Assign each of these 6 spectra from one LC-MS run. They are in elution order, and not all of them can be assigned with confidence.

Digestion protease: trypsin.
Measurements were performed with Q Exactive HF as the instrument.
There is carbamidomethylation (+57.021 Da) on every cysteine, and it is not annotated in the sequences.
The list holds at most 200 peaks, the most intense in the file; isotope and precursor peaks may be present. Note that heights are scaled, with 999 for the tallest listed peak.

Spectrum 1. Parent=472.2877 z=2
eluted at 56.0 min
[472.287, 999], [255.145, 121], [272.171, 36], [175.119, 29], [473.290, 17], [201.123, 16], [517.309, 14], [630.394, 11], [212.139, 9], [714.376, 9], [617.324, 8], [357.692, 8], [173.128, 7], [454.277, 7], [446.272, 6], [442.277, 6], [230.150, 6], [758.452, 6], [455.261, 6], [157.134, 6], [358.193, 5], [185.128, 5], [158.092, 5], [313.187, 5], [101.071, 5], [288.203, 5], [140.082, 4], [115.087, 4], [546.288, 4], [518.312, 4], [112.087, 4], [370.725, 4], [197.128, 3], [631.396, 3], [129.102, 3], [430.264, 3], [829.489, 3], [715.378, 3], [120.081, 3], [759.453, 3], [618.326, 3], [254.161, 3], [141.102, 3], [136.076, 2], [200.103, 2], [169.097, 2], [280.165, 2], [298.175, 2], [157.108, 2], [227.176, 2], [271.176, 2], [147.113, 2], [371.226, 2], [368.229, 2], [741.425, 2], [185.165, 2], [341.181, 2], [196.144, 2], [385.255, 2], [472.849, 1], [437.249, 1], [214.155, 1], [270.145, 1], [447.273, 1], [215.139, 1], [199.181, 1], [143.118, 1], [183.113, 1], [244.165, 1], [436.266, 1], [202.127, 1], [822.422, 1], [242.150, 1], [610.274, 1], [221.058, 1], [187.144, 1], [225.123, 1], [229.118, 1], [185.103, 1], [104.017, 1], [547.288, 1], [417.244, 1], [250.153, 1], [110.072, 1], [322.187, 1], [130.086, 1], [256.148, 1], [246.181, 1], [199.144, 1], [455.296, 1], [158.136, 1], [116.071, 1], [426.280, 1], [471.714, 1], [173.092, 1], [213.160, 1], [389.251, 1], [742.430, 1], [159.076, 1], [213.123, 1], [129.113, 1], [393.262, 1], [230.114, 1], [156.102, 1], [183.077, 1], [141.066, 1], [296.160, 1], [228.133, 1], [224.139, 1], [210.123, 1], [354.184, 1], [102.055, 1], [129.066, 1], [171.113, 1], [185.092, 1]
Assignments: 175.119 -> y_1 +R | 288.203 -> y_2 +I | 389.251 -> y_3 +T | 446.272 -> y_4 +G | 517.309 -> y_5 +A | 630.394 -> y_6 +I | 758.452 -> y_7 +Q | 829.489 -> y_8 +A | 185.128 -> b_2 +LA | 313.187 -> b_3 +Q | 157.108 -> y_1-H2O | 158.092 -> y_1-NH3 | 271.176 -> y_2-NH3 | 250.153 -> y_5-H2O++ | 741.425 -> y_7-NH3 | 370.725 -> y_7-H2O++ | 296.160 -> b_3-NH3 | 157.134 -> a_2 | 230.114 -> internal AGT | 242.150 -> internal IAG | 101.071 -> imm(Q) | 112.087 -> imm(R-NH3) | 129.113 -> imm(R) | 158.136 -> a_2 isotope | 371.226 -> y_7-H2O++ isotope | 447.273 -> y_4 isotope | 518.312 -> y_5 isotope | 631.396 -> y_6 isotope | 742.430 -> y_7-NH3 isotope | 759.453 -> y_7 isotope
Sequences that fit:
1. LAQIAGTIR as its M+1 isotope | 0.90
Elemental formula: C41H75N13O12
Bond coverage: 8 of 8

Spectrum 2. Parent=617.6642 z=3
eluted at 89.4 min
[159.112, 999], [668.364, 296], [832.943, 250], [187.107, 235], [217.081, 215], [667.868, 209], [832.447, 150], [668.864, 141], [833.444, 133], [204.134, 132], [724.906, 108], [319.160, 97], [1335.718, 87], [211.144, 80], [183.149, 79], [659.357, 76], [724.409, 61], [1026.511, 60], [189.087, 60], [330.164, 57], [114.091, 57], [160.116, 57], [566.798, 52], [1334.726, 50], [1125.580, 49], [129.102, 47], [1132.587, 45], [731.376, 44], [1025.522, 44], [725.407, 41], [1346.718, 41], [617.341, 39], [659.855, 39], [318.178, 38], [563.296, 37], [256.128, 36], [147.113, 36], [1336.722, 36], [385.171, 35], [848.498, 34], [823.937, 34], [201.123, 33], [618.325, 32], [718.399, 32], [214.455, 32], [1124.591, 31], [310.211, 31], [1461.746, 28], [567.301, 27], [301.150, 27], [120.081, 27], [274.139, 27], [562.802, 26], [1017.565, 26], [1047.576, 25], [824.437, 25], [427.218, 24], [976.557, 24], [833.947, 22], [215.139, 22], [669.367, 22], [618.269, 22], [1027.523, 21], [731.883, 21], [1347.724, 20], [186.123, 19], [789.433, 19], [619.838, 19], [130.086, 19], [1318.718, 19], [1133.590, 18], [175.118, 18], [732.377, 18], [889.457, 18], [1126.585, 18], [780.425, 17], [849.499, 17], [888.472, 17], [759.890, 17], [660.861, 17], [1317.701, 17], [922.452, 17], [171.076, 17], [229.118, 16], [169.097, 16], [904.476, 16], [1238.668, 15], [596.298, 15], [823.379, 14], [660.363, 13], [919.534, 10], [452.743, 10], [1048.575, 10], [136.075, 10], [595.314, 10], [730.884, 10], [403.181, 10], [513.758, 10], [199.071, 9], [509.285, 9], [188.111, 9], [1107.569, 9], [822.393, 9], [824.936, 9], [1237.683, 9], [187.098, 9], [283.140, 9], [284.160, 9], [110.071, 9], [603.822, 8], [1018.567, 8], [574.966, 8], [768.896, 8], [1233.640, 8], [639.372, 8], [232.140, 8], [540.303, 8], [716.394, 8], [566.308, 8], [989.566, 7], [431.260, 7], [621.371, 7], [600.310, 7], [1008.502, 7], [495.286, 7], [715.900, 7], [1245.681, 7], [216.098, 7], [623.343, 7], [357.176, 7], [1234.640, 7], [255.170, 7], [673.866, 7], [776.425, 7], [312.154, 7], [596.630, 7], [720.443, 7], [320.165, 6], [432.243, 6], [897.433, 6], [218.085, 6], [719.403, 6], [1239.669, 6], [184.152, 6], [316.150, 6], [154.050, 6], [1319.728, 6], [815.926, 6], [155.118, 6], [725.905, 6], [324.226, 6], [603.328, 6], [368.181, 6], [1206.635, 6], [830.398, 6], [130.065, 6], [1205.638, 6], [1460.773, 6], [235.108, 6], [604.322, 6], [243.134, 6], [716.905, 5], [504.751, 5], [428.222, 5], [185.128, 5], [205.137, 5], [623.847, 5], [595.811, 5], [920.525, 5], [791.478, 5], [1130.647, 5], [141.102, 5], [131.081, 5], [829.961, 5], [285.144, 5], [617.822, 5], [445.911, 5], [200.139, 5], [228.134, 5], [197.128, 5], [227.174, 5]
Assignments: 147.113 -> y_1 +K | 204.134 -> y_2 +G | 319.160 -> y_3 +N[Deamidated] | 432.243 -> y_4 +L | 889.457 -> y_7 +RDW | 1026.511 -> y_8 +H | 513.758 -> y_8++ | 1125.580 -> y_9 +V | 563.296 -> y_9++ | 1238.668 -> y_10 +I | 619.838 -> y_10++ | 1335.718 -> y_11 +P | 668.364 -> y_11++ | 724.906 -> y_12++ +L | 789.433 -> y_13++ +E | 832.943 -> y_14++ +S | 187.107 -> b_2 +SV | 274.139 -> b_3 +S | 403.181 -> b_4 +E | 129.102 -> y_1-H2O | 130.086 -> y_1-NH3 | 186.123 -> y_2-H2O | 301.150 -> y_5-NH3++ | 1008.502 -> y_8-H2O | 504.751 -> y_8-H2O++ | 1107.569 -> y_9-H2O | 1317.701 -> y_11-H2O | 659.357 -> y_11-H2O++ | 715.900 -> y_12-H2O++ | 716.394 -> y_12-NH3++ | 780.425 -> y_13-H2O++ | 823.937 -> y_14-H2O++ | 169.097 -> b_2-H2O | 256.128 -> b_3-H2O | 385.171 -> b_4-H2O | 595.314 -> b_6-H2O | 815.926 -> b_14-NH3++ | 159.112 -> a_2 | 183.149 -> internal LP-CO | 189.087 -> internal SE-CO | 199.071 -> internal SE-H2O | 201.123 -> internal LN[Deamidated]-CO | 211.144 -> internal LP | 215.139 -> internal EL-CO | 217.081 -> internal SE | 229.118 -> internal LN[Deamidated] | 243.134 -> internal EL | 310.211 -> internal PIV | 312.154 -> internal SEL-H2O | 316.150 -> internal VSE | 324.226 -> internal LPI | 330.164 -> internal SEL | 427.218 -> internal SELP | 718.399 -> internal PIVHRD | 110.071 -> imm(H) | 160.116 -> a_2 isotope | 184.152 -> internal LP-CO isotope | 188.111 -> b_2 isotope | 205.137 -> y_2 isotope | 218.085 -> internal SE isotope | 320.165 -> y_3 isotope | 428.222 -> internal SELP isotope | 659.855 -> y_11-H2O++ isotope | 660.363 -> y_11-H2O++ 2nd isotope | 660.861 -> y_11-H2O++ 3rd isotope | 668.864 -> y_11++ isotope | 669.367 -> y_11++ 2nd isotope | 719.403 -> internal PIVHRD isotope | 725.407 -> y_12++ isotope | 725.905 -> y_12++ 2nd isotope | 824.437 -> y_14-H2O++ isotope | 824.936 -> y_14-H2O++ 2nd isotope | 833.444 -> y_14++ isotope | 833.947 -> y_14++ 2nd isotope | 1027.523 -> y_8 isotope | 1126.585 -> y_9 isotope | 1239.669 -> y_10 isotope | 1336.722 -> y_11 isotope
Sequences that fit:
1. SVSELPIVHRDWLN[Deamidated]GK | 0.95
Elemental formula: C83H131N23O25
Bond coverage: 12 of 15

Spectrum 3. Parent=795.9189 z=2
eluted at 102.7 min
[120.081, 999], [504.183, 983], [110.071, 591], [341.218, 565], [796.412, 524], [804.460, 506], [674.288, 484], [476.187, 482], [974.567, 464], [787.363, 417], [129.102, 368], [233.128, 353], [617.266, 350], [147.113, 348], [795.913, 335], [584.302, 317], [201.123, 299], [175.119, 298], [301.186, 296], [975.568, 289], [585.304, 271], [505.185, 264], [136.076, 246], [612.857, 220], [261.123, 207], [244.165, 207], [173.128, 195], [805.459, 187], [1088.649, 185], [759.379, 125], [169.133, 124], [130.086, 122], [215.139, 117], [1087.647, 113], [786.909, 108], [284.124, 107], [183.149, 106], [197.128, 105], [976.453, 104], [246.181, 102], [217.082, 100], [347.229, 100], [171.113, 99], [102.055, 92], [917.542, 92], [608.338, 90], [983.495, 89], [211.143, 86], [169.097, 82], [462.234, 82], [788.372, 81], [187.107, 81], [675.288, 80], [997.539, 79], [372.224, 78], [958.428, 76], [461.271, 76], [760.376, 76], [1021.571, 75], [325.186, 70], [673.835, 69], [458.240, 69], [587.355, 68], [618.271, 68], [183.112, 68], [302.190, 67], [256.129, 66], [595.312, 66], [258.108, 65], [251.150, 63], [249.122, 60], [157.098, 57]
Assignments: 147.113 -> y_1 +K | 246.181 -> y_2 +V | 347.229 -> y_3 +T | 461.271 -> y_4 +N | 608.338 -> y_5 +F | 804.460 -> y_7 +PV | 917.542 -> y_8 +L | 974.567 -> y_9 +G | 1087.647 -> y_10 +L | 612.857 -> y_11++ +H | 504.183 -> b_5 | 617.266 -> b_6 +L | 674.288 -> b_7 +G | 787.363 -> b_8 +L | 983.495 -> b_10 +PV | 129.102 -> y_1-H2O | 130.086 -> y_1-NH3 | 476.187 -> a_5 | 759.379 -> a_8 | 786.909 -> precursor-H2O++ | 795.913 -> precursor++ | 169.133 -> internal PV-CO | 171.113 -> internal LG | 173.128 -> internal TV-CO | 183.112 -> internal TV-H2O | 183.149 -> internal LP-CO | 197.128 -> internal PV | 201.123 -> internal TV | 211.143 -> internal LP | 251.150 -> internal HL | 458.240 -> internal PVFN | 462.234 -> internal VFNT | 110.071 -> imm(H) | 120.081 -> imm(F) | 505.185 -> b_5 isotope | 618.271 -> b_6 isotope | 675.288 -> b_7 isotope | 760.376 -> a_8 isotope | 788.372 -> b_8 isotope | 796.412 -> precursor++ isotope | 805.459 -> y_7 isotope | 975.568 -> y_9 isotope
Sequences that fit:
1. GGTEHLGLPVFNTVK and a sodium ion in place of a proton (+21.982 Da), position not fixed by the fragments | 0.90

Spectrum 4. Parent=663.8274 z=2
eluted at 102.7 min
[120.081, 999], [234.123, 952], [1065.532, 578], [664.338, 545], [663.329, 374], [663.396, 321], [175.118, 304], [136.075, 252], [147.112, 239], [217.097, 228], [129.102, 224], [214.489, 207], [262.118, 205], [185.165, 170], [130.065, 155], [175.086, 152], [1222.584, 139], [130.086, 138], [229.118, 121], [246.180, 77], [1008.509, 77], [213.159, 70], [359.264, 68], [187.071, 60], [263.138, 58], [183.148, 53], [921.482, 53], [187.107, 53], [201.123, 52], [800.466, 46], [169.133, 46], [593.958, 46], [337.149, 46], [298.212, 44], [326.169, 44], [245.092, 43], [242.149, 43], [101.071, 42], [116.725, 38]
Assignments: 147.112 -> y_1 +K | 246.180 -> y_2 +V | 359.264 -> y_3 +L | 921.482 -> y_7 | 1008.509 -> y_8 +S | 1065.532 -> y_9 +G | 262.118 -> b_2 +NF | 129.102 -> y_1-H2O | 130.086 -> y_1-NH3 | 245.092 -> b_2-NH3 | 234.123 -> a_2 | 185.165 -> internal LV-CO | 213.159 -> internal LV | 120.081 -> imm(F)
Sequences that fit:
1. NFGSGWTW[Dioxidation]LVK | 0.45
2. NFGSGW[Dioxidation]TWLVK | 0.45
Same sequence; the site is what is uncertain.

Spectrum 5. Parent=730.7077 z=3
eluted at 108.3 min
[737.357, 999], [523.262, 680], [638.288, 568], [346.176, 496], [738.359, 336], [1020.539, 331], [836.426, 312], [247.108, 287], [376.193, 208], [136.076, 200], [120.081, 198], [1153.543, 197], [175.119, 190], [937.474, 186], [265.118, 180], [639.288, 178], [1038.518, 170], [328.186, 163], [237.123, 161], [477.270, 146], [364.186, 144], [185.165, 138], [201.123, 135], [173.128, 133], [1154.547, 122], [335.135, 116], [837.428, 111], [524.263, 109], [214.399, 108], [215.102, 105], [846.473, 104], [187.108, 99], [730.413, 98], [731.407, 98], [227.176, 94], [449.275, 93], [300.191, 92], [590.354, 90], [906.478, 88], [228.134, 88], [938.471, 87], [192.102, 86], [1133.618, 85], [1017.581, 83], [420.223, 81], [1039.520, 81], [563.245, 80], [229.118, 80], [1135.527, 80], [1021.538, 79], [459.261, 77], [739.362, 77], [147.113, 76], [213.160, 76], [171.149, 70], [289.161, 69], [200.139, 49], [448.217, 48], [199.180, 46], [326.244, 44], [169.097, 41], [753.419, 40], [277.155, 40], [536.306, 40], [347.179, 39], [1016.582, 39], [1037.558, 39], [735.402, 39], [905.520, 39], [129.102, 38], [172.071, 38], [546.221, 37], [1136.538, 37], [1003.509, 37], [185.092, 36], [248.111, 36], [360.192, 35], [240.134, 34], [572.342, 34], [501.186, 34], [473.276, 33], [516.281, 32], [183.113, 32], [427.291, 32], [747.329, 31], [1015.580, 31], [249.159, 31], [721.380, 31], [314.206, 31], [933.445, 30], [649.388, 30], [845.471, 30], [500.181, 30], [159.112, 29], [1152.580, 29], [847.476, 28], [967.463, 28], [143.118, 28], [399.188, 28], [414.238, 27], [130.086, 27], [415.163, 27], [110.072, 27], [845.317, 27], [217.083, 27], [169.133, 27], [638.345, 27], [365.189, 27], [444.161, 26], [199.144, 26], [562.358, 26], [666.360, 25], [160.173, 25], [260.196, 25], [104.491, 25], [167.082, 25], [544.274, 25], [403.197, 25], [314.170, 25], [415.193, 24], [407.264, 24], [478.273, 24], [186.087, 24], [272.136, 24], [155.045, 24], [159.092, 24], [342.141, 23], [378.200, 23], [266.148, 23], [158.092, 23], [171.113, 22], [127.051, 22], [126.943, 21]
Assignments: 175.119 -> y_1 +R | 289.161 -> y_2 +N | 376.193 -> y_3 +S | 523.262 -> y_4 +F | 638.288 -> y_5 +D | 737.357 -> y_6 +V | 836.426 -> y_7 +V | 937.474 -> y_8 +T | 1038.518 -> y_9 +T | 1153.543 -> y_10 +N[Deamidated] | 265.118 -> b_2 +YT | 364.186 -> b_3 +V | 477.270 -> b_4 +I | 590.354 -> b_5 +L | 753.419 -> b_6 +Y | 1037.558 -> b_9 +GNI | 158.092 -> y_1-NH3 | 272.136 -> y_2-NH3 | 1135.527 -> y_10-H2O | 247.108 -> b_2-H2O | 346.176 -> b_3-H2O | 459.261 -> b_4-H2O | 572.342 -> b_5-H2O | 735.402 -> b_6-H2O | 906.478 -> b_8-H2O | 1020.539 -> b_9-NH3 | 237.123 -> a_2 | 449.275 -> a_4 | 562.358 -> a_5 | 171.149 -> internal VV-CO | 172.071 -> internal GN | 173.128 -> internal TV-CO | 183.113 -> internal TV-H2O | 185.165 -> internal VI-CO | 187.108 -> internal VD-CO | 199.144 -> internal VV | 199.180 -> internal IL-CO | 200.139 -> internal NI-CO | 201.123 -> internal TV | 213.160 -> internal VI | 215.102 -> internal VD | 217.083 -> internal N[Deamidated]T | 227.176 -> internal IL | 228.134 -> internal NI | 229.118 -> internal IN[Deamidated] | 249.159 -> internal LY-CO | 277.155 -> internal LY | 300.191 -> internal TVV | 314.170 -> internal VVD | 314.206 -> internal TVI | 326.244 -> internal VIL | 335.135 -> internal YGN | 427.291 -> internal TVIL | 448.217 -> internal LYGN | 120.081 -> imm(F) | 136.076 -> imm(Y) | 248.111 -> b_2-H2O isotope | 347.179 -> b_3-H2O isotope | 365.189 -> b_3 isotope | 478.273 -> b_4 isotope | 524.263 -> y_4 isotope | 639.288 -> y_5 isotope | 738.359 -> y_6 isotope | 739.362 -> y_6 2nd isotope | 837.428 -> y_7 isotope | 938.471 -> y_8 isotope | 1021.538 -> b_9-NH3 isotope | 1039.520 -> y_9 isotope | 1136.538 -> y_10-H2O isotope | 1154.547 -> y_10 isotope
Sequences that fit:
1. YTVILYGNIN[Deamidated]TTVVDFSNR | 0.90
Elemental formula: C99H152N24O32
Bond coverage: 15 of 18

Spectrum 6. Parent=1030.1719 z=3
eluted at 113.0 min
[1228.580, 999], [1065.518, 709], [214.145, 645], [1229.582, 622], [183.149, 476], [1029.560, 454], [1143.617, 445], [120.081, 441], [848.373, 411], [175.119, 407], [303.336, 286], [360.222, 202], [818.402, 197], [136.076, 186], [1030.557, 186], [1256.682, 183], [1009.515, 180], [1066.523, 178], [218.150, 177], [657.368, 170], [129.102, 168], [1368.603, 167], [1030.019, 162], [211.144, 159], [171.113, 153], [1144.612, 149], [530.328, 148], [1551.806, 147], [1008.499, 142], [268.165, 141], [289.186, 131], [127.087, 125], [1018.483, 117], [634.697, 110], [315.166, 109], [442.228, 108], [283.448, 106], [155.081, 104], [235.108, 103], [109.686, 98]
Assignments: 218.150 -> y_2 +AK | 289.186 -> y_3 +A | 360.222 -> y_4 +A | 530.328 -> y_6 +AV | 1008.499 -> y_10 | 1065.518 -> y_11 +G | 1228.580 -> y_12 +Y | 1551.806 -> y_15 +PLI | 171.113 -> b_2 +AV | 818.402 -> b_9 | 129.102 -> y_1-H2O | 127.087 -> internal GP-CO | 155.081 -> internal GP | 183.149 -> internal PL-CO | 211.144 -> internal PL | 235.108 -> internal FS | 268.165 -> internal GPL | 315.166 -> internal VAGS | 120.081 -> imm(F) | 136.076 -> imm(Y) | 1066.523 -> y_11 isotope | 1229.582 -> y_12 isotope
Sequences that fit:
1. AVAGSAFDVVADQM[Oxidation]TGPLIYGFSEDAVAAAK as its M+1 isotope | 0.90
Elemental formula: C137H211N33O46S
Bond coverage: 10 of 30